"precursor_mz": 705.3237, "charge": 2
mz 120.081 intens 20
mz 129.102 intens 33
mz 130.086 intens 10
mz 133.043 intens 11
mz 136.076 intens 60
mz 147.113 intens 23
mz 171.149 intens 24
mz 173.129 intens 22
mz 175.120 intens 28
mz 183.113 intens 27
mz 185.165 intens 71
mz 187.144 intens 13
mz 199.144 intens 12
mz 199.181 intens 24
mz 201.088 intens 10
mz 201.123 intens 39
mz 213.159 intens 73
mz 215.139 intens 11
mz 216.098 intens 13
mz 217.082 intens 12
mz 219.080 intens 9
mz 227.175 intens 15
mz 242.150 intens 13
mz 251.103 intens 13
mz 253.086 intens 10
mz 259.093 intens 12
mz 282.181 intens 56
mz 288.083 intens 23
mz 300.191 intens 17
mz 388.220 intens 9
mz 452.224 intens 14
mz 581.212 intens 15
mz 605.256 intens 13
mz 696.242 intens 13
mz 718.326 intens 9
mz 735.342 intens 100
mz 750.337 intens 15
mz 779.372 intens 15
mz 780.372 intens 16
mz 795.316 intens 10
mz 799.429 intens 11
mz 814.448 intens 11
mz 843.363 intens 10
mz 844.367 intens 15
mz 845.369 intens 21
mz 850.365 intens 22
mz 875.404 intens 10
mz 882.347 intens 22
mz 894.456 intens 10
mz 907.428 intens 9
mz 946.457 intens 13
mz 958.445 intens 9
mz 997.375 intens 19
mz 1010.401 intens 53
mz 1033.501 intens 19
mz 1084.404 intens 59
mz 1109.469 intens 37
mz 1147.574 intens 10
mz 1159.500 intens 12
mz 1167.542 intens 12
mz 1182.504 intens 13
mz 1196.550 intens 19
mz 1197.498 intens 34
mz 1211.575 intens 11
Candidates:
1. VLISDSVDNC(+57.02)C(+57.02)K [0.99]
Chemical formula: C56H96N16O22S2; Theoretical neutral mass: 1408.6327 Da; Precursor mass error: +0.1 ppm; Explained intensity: 28%; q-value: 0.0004; Observed mass: 1408.633 Da
Interpreted peaks:
129.102	y1-H2O
130.086	y1-NH3
133.043	imm(C(cam))
147.113	y1
185.165	a2
213.159	b2
581.212	y4
696.242	y5
795.316	y6
882.347	y7
997.375	y8
1084.404	y9
1197.498	y10

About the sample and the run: Digestion of the proteins employed trypsin. Fragmented by HCD.